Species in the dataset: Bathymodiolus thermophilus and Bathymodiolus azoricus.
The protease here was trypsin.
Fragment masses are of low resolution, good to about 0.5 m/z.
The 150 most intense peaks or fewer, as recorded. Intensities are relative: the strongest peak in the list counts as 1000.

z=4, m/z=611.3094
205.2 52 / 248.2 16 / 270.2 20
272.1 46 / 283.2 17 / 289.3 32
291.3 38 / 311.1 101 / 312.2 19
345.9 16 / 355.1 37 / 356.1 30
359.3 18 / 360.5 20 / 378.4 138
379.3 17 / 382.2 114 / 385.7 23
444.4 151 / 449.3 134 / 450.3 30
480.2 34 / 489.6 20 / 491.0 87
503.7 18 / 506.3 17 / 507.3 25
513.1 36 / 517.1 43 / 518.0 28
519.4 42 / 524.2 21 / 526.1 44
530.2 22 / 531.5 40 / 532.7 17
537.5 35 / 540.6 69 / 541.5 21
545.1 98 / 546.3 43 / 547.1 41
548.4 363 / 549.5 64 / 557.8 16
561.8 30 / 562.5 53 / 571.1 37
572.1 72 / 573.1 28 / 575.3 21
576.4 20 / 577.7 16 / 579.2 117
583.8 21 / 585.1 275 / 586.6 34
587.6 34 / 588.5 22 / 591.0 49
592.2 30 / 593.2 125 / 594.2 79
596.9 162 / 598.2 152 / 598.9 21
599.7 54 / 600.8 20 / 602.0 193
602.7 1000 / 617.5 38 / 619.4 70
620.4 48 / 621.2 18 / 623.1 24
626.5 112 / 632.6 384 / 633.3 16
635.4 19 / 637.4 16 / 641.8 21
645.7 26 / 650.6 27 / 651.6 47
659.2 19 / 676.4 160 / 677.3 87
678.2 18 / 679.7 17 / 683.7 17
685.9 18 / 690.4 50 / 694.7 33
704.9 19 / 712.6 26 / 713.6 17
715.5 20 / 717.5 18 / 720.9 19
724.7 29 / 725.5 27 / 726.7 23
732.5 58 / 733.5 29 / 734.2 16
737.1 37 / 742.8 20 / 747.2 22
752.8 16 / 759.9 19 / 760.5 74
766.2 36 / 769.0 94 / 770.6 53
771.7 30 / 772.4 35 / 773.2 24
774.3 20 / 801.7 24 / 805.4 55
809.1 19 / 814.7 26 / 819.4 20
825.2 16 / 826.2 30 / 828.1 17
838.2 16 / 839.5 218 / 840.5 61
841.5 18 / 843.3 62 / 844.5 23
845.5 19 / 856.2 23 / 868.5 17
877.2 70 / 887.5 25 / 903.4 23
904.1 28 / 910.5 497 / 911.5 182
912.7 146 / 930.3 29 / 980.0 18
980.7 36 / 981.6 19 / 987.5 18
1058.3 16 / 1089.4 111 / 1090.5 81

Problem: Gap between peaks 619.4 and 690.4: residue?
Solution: The match is alanine (A): gap 71.0, residue mass 71.0.

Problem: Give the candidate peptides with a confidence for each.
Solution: QTTVHNDDKVTIIATDAAGNETK (99%)

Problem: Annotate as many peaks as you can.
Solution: 548.4 [y5]; 549.5 [y5 M+1]; 585.1 [b16+++]; 602.7 [y12++]; 619.4 [y6]; 632.6 [b18+++]; 690.4 [y7]; 769.0 [b14++]; 805.4 [y8]

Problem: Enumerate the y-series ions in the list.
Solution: y5, y6, y7, y8 and y12.